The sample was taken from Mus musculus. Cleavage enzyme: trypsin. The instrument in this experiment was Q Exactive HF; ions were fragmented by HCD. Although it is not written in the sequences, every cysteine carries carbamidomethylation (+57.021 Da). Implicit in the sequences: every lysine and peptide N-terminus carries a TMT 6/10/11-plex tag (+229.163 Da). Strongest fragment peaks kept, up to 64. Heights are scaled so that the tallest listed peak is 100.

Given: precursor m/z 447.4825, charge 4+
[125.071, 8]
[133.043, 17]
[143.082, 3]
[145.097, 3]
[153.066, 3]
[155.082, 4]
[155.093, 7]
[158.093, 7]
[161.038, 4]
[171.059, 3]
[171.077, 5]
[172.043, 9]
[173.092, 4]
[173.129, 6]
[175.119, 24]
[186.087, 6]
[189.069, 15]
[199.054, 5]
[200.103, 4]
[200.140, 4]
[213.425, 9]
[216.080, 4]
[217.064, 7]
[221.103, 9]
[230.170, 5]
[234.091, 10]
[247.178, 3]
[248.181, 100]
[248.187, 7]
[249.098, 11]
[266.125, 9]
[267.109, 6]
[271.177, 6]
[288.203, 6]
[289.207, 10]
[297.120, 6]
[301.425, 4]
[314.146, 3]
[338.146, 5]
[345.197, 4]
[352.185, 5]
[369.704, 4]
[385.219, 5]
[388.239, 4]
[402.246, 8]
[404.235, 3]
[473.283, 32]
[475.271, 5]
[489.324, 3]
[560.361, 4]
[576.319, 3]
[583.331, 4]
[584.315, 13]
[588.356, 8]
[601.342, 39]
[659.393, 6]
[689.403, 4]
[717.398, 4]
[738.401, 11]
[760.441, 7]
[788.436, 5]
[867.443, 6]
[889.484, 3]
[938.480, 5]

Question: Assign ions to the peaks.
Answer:
m/z 133.043: Imm-C(cam)
m/z 158.093: y1-NH3
m/z 175.119: y1
m/z 230.170: intact tag
m/z 271.177: y2-NH3
m/z 288.203: y2
m/z 314.146: internal-QAN
m/z 338.146: internal-AEH
m/z 369.704: y6++
m/z 385.219: y3-NH3
m/z 402.246: y3
m/z 473.283: y4
m/z 584.315: y5-NH3
m/z 601.342: y5
m/z 738.401: y6
m/z 867.443: y7
m/z 938.480: y8

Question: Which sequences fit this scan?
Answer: CTASSLAEHQANLR
Confidence in the match: secure

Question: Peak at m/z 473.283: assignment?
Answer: m/z 473.283 represents y4, namely the last 4 residues (ANLR), charge 1+.

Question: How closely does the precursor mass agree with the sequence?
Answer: The mass error is +0.8 ppm, as the calculated m/z is 447.4821.